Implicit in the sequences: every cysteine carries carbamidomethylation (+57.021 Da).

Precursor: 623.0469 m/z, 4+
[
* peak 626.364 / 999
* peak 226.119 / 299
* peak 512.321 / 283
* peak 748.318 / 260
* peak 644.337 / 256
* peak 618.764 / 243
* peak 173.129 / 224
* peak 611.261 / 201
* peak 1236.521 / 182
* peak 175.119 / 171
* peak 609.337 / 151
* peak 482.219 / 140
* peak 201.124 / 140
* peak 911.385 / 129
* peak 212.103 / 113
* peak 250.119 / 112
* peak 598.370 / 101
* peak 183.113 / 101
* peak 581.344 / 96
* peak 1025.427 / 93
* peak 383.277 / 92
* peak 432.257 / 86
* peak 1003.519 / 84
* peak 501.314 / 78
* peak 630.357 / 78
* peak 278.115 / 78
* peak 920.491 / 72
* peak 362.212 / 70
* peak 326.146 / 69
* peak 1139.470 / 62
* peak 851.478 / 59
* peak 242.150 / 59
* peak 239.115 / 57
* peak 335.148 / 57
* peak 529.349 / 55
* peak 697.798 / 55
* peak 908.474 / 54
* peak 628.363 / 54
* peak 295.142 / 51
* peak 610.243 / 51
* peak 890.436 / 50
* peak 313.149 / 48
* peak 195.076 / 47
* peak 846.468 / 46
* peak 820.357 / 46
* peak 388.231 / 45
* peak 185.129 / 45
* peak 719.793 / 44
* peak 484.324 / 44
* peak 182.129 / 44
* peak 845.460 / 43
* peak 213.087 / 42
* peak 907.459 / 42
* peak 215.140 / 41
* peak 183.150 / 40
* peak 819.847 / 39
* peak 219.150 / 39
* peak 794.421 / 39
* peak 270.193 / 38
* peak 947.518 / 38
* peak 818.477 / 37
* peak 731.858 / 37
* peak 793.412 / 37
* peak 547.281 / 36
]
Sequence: RILENPQSLSDPNNYHEFCR (very high)
Mods: only the fixed ones
Elemental formula: C106H161N33O35S
Calculated mass: 2488.1554 Da
Bonds covered: 16 of 19
Precursor neutral mass: 2488.158 Da
Order not shown by the fragments: R1-I2, S8-L9, S10-D11
Fragment annotation:
[
* peak 626.364 / 999 (b5+)
* peak 226.119 / 299 (internal PQ)
* peak 512.321 / 283 (b4+)
* peak 748.318 / 260 (y5+)
* peak 644.337 / 256 (unassigned)
* peak 618.764 / 243 (y9++)
* peak 173.129 / 224 (internal SL-CO)
* peak 611.261 / 201 (y4+)
* peak 1236.521 / 182 (y9+)
* peak 175.119 / 171 (y1+)
* peak 609.337 / 151 (b5-NH3+)
* peak 482.219 / 140 (y3+)
* peak 201.124 / 140 (internal SL)
* peak 911.385 / 129 (y6+)
* peak 212.103 / 113 (internal NP)
* peak 250.119 / 112 (internal NY-CO)
* peak 598.370 / 101 (a5+)
* peak 183.113 / 101 (internal SL-H2O)
* peak 581.344 / 96 (unassigned)
* peak 1025.427 / 93 (y7+)
* peak 383.277 / 92 (b3+)
* peak 432.257 / 86 (unassigned)
* peak 1003.519 / 84 (unassigned)
* peak 501.314 / 78 (unassigned)
* peak 630.357 / 78 (unassigned)
* peak 278.115 / 78 (internal NY)
* peak 920.491 / 72 (b8-H2O+)
* peak 362.212 / 70 (b6++)
* peak 326.146 / 69 (internal PNN)
* peak 1139.470 / 62 (y8+)
* peak 851.478 / 59 (b7+)
* peak 242.150 / 59 (unassigned)
* peak 239.115 / 57 (unassigned)
* peak 335.148 / 57 (y2+)
* peak 529.349 / 55 (unassigned)
* peak 697.798 / 55 (unassigned)
* peak 908.474 / 54 (unassigned)
* peak 628.363 / 54 (unassigned)
* peak 295.142 / 51 (internal PQS-H2O)
* peak 610.243 / 51 (unassigned)
* peak 890.436 / 50 (unassigned)
* peak 313.149 / 48 (internal PQS)
* peak 195.076 / 47 (unassigned)
* peak 846.468 / 46 (unassigned)
* peak 820.357 / 46 (unassigned)
* peak 388.231 / 45 (unassigned)
* peak 185.129 / 45 (unassigned)
* peak 719.793 / 44 (y11++)
* peak 484.324 / 44 (a4+)
* peak 182.129 / 44 (unassigned)
* peak 845.460 / 43 (unassigned)
* peak 213.087 / 42 (internal DP)
* peak 907.459 / 42 (unassigned)
* peak 215.140 / 41 (unassigned)
* peak 183.150 / 40 (unassigned)
* peak 819.847 / 39 (y13++)
* peak 219.150 / 39 (unassigned)
* peak 794.421 / 39 (unassigned)
* peak 270.193 / 38 (b2+)
* peak 947.518 / 38 (unassigned)
* peak 818.477 / 37 (unassigned)
* peak 731.858 / 37 (unassigned)
* peak 793.412 / 37 (unassigned)
* peak 547.281 / 36 (unassigned)
]

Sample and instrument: The sample was taken from Homo sapiens. Sample details: material: cell line; strain: OVCAR3. Protease used: trypsin. The fragmentation method was HCD.